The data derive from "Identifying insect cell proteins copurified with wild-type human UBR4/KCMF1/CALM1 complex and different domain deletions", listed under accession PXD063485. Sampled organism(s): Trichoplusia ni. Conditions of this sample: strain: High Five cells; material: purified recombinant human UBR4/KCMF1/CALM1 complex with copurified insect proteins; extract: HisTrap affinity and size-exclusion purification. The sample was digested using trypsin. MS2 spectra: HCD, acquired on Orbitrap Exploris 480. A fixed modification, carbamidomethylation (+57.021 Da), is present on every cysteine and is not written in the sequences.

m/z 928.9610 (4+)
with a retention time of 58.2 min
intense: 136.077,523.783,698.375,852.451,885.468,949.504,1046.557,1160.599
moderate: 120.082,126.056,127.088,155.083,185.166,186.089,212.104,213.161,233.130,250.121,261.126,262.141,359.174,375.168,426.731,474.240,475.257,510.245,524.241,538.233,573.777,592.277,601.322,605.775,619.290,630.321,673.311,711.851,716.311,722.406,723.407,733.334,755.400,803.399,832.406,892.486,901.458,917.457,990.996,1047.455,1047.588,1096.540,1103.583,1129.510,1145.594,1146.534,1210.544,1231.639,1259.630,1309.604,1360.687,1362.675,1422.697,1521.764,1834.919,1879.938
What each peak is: y2 at 262.141, y5 at 601.322, y6 at 698.375, y7 at 755.400, y8 at 852.451, y8^2+ at 426.731, y9 at 949.504, y9^2+ at 475.257, y10 at 1046.557, y10^2+ at 523.783, y11 at 1103.583, y12 at 1160.599, y13 at 1231.639, y14 at 1360.687, y18^2+ at 917.457, y19^2+ at 990.996, y21^2+ at 1096.540, b2 at 213.161, b6 at 722.406, b7 at 885.468, b9 at 1145.594, b10 at 1259.630, b10^2+ at 630.321, b11 at 1422.697, b11^2+ at 711.851, b12 at 1521.764, b15 at 1879.938, a2 at 185.166, int GP-CO at 127.088, int GP at 155.083, int AGG at 186.089, int PN at 212.104, int YP-CO at 233.130, int YP at 261.126, int PNF at 359.174, int PYN at 375.168, int NYVP at 474.240, int YPYN at 538.233, int PNFPY at 619.290, int PQHFY at 673.311, int PNFPYN at 733.334, immonium F at 120.082, immonium Y at 136.077
Best hit: VLPQHFYPYNYVPNFPYNVEAGGPPPGPPLEDK
Posterior probability: 99%
Mods: none; Chemical formula: C178H246N40O48; Precursor error: +3.0 ppm; Intensity explained: 80%; Taxon: Trichoplusia ni; Stretches of unproven order: V1-L2, P3-F6, P8-Y9, P13-N14, P16-V19, P29-E31, D32-K33